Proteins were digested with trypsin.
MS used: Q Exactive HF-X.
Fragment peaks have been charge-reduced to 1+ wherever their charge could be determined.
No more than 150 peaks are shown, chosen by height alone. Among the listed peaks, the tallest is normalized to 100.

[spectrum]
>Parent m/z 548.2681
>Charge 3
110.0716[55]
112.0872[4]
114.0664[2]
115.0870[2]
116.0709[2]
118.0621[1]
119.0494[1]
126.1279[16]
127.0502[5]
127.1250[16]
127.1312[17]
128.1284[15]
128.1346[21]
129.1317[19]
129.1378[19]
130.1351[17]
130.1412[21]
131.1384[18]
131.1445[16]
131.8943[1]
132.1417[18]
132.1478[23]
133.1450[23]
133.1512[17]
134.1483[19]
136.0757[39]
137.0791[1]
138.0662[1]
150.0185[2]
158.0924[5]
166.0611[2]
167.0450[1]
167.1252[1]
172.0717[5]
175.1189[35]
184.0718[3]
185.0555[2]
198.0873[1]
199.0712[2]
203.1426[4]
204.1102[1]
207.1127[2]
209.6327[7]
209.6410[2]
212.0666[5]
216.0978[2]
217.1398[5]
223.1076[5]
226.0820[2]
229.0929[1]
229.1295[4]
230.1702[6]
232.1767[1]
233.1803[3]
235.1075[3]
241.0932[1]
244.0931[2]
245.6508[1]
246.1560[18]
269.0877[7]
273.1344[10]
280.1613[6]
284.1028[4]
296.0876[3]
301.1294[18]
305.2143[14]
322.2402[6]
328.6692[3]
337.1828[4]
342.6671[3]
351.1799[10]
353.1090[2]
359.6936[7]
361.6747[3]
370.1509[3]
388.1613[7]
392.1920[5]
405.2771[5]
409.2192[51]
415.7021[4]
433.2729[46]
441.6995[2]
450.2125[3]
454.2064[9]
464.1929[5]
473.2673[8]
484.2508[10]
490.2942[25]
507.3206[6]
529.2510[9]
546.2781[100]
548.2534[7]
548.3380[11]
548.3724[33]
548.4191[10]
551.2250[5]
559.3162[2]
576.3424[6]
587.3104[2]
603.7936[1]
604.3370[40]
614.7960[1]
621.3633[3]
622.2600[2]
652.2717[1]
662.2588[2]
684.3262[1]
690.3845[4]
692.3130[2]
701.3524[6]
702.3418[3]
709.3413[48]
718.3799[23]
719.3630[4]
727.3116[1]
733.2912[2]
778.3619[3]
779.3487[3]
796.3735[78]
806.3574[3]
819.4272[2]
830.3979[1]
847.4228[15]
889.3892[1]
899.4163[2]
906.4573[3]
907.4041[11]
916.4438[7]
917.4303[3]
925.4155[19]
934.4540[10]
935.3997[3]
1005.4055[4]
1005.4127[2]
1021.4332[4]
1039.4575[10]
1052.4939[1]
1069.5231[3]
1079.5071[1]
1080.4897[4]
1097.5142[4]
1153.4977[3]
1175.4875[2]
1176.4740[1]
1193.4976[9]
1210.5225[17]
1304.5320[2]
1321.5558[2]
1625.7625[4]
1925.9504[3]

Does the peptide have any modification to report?
Yes, record a TMTpro tag on the N-terminus.

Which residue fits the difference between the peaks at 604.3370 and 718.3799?
The observed gap, 114.0429, agrees with the residue mass of asparagine (N), 114.0429.

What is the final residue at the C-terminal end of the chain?
Arginine (R).

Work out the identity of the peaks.
imm H	110.07
imm R-17	112.09
reporter ion	126.13
reporter ion	127.13
reporter ion	127.13
reporter ion	128.13
reporter ion	128.13
reporter ion	129.13
reporter ion	129.14
reporter ion	130.14
reporter ion	130.14
reporter ion	131.14
reporter ion	131.14
reporter ion	132.14
reporter ion	132.15
reporter ion	133.15
reporter ion	133.15
reporter ion	134.15
imm Y	136.08
imm Y 13C	137.08
y1-17	158.09
GN internal	172.07
y1	175.12
YA-28 internal	207.11
NE-28 internal	216.10
NE-18 internal	226.08
NN internal	229.09
y2-17	229.13
YA internal	235.11
NE internal	244.09
y2	246.16
YH-28 internal	273.13
YH internal	301.13
intact tag	305.21
SYH-18 internal	370.15
SYH internal	388.16
y3-17	392.19
a1	405.28
y3	409.22
b1	433.27
y7-18^2+	454.21
YHY internal	464.19
b2-17	473.27
b2	490.29
y4-17	529.25
y4	546.28
SYHY internal	551.23
a3	576.34
b3-17	587.31
b3	604.34
a4	690.38
y5-17	692.31
b4-17	701.35
y5	709.34
b4	718.38
y6-18	778.36
y6-17	779.35
y6	796.37
a5	819.43
b5-17	830.40
b5	847.42
a6	906.46
y7-18	907.40
b6-18	916.44
b6-17	917.43
y7	925.42
b6	934.45
y8	1039.46
a7	1069.52
b7-18	1079.51
b7-17	1080.49
b7	1097.51
y9	1153.50
y10-17	1193.50
y10	1210.52

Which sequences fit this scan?
[TMTpro]-QGNNESYHYAR - high